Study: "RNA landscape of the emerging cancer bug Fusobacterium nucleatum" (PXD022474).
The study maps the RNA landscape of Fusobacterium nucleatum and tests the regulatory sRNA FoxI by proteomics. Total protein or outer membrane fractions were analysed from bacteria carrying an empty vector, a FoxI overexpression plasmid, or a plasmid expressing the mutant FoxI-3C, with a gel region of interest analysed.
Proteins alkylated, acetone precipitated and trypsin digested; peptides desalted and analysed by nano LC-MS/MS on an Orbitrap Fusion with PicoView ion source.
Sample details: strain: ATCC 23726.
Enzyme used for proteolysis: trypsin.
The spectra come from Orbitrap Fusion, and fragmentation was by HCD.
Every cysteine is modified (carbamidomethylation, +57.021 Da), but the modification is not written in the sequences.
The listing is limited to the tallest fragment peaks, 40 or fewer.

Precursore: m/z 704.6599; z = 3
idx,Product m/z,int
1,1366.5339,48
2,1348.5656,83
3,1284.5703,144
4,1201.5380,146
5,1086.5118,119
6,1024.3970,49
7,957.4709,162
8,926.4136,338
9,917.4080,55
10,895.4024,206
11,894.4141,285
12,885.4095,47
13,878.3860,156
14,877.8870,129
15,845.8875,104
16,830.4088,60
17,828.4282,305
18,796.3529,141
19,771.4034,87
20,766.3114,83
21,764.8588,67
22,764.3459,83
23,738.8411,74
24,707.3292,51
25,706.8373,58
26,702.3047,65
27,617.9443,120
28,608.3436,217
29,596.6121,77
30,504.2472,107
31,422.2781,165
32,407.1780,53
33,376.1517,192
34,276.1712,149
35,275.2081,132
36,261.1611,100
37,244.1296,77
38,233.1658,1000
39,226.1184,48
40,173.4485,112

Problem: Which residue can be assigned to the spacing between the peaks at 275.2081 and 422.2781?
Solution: The distance between the peaks is 147.0700, which fits the residue mass of phenylalanine (F), 147.0684.

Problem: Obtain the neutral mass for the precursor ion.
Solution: The calculation (m/z − 1.00728) × 3 returns 2110.958 Da.

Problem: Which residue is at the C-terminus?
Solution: Lysine, symbol K.

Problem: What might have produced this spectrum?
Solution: FIPYDKM(ox)DEEGYGEFKK
Reliability: 99%

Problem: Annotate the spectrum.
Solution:
m/z 233.1658: a2
m/z 244.1296: int DK
m/z 261.1611: b2
m/z 275.2081: y2
m/z 276.1712: int FK
m/z 376.1517: int PYD
m/z 422.2781: y3
m/z 504.2472: int PYDK
m/z 608.3436: y5
m/z 617.9443: y15³⁺
m/z 706.8373: y12-CH4SO²⁺
m/z 738.8411: y12²⁺
m/z 766.3114: int PYDKM(ox)D
m/z 771.4034: y6
m/z 796.3529: y13²⁺
m/z 828.4282: y7
m/z 845.8875: y14-CH4SO²⁺
m/z 877.8870: y14²⁺
m/z 878.3860: y14²⁺ 13C
m/z 894.4141: b7-NH3
m/z 917.4080: y15-H2O²⁺
m/z 926.4136: y15²⁺
m/z 957.4709: y8
m/z 1086.5118: y9
m/z 1201.5380: y10
m/z 1348.5656: y11